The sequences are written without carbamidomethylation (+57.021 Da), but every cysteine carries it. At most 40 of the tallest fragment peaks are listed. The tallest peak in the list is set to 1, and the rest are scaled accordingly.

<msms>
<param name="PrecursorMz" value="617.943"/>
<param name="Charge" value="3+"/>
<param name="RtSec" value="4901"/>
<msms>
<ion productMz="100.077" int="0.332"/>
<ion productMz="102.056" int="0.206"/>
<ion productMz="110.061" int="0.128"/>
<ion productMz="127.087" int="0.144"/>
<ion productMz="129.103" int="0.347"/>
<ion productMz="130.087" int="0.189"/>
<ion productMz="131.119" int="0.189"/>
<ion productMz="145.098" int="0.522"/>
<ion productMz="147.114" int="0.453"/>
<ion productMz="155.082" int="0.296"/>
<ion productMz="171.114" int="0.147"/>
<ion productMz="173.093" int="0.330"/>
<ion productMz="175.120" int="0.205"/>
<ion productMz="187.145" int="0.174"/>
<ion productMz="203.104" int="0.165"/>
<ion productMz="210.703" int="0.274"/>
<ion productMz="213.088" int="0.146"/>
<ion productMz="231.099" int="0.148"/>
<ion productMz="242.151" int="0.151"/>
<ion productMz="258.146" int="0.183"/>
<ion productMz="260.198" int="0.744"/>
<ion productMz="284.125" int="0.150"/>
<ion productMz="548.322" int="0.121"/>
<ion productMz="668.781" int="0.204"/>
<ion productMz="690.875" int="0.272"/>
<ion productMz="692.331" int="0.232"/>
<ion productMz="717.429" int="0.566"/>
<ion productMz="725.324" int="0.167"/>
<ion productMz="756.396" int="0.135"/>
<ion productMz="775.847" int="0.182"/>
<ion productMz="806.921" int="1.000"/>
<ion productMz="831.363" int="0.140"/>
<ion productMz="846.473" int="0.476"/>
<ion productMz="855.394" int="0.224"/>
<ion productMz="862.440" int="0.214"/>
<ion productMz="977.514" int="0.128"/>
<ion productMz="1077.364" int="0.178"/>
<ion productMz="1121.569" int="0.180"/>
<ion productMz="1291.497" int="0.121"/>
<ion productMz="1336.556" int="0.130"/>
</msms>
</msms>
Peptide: ATETLNDDHYGMEDIK [high]
Formula: C77H118N20O31S
Share of listed intensity explained: 44%
Cleavages seen: 8 of 15
From protein: Lon protease homolog, mitochondrial (Lon, Q7KUT2)
Measured neutral mass: 1850.807 Da
Residues whose order the peaks leave open: A1-T2, N6-H9, G11-D14
Fragment ions: y2 260.198, a2 145.098, y1 147.114, y1-18 129.103, b2 173.093, b2-18 155.082, y6 692.331, y7 855.394, Imm-E 102.056, y11^2 668.781, y1-17 130.087, y13^2 775.847, y12^2 725.324, b3-18 284.125, y14-18^2 831.363, y11 1336.556

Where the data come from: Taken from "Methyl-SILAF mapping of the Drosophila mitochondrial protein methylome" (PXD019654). Sample organism: Drosophila melanogaster. Cleavage enzyme: trypsin. The fragmentation method was HCD.